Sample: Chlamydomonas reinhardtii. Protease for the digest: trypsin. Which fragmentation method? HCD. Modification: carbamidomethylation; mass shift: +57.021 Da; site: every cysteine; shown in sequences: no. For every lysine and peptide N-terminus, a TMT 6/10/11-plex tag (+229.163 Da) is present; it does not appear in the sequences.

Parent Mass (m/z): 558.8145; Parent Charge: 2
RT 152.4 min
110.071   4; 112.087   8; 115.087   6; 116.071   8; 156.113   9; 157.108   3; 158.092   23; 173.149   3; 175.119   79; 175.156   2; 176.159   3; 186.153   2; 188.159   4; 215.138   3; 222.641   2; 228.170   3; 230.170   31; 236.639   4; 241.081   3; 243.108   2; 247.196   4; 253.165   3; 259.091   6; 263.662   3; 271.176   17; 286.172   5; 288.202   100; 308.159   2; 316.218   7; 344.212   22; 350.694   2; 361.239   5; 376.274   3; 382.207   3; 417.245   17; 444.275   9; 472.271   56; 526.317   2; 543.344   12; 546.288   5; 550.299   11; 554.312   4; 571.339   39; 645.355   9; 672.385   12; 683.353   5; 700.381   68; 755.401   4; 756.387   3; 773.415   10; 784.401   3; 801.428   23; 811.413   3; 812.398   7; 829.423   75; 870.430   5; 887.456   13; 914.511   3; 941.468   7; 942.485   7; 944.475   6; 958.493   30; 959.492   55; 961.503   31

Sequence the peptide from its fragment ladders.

The precursor, m/z 558.8145 with charge state 2+, has neutral mass 1115.614 Da.

y-ion ladder, read starting at the C-terminus, from H2O plus a proton (19.018):
y1 175.119: +156.101 = R
y2 288.202: +113.083 = L/I
y3 417.245: +129.043 = E
y4 546.288: +129.043 = E
y5 645.355: +99.067 = V
y6 773.415: +128.060 = Q
Beyond the last y ion, up to the whole peptide (MH+): 343.21 = N with the terminal +229.16

b ions read from the N-terminal end; the starting point is a proton (1.007):
b1 344.212: +343.205 = N with the terminal +229.16
b2 472.271: +128.059 = Q
b3 571.339: +99.068 = V
b4 700.381: +129.042 = E
b5 829.423: +129.042 = E
Remainder from the last b ion to MH+ minus water: 269.19 = possibly L/I + R (order not shown)

The matched peptide reads NQVEELR and has a calculated mass of 1115.614 Da. Note that the steps do not separate L from I.

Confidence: near certain, 99%
Peak assignments: y1 175.12; y2 288.20; y3 417.25; y4 546.29; y5 645.36; y6 773.42; b1 344.21; b2 472.27; b3 571.34; b4 700.38; b5 829.42; y1-18 157.11; y1-17 158.09; y2-17 271.18; y6-18 755.40; y6-17 756.39; b3-17 554.31; b4-17 683.35; b5-18 811.41; b5-17 812.40; a1 316.22; a2 444.28; a3 543.34; a4 672.39; a5 801.43; precursor-17^2+ 550.30; int. EE-18 241.08; int. EE 259.09; Imm-R-17 112.09; intact tag 230.17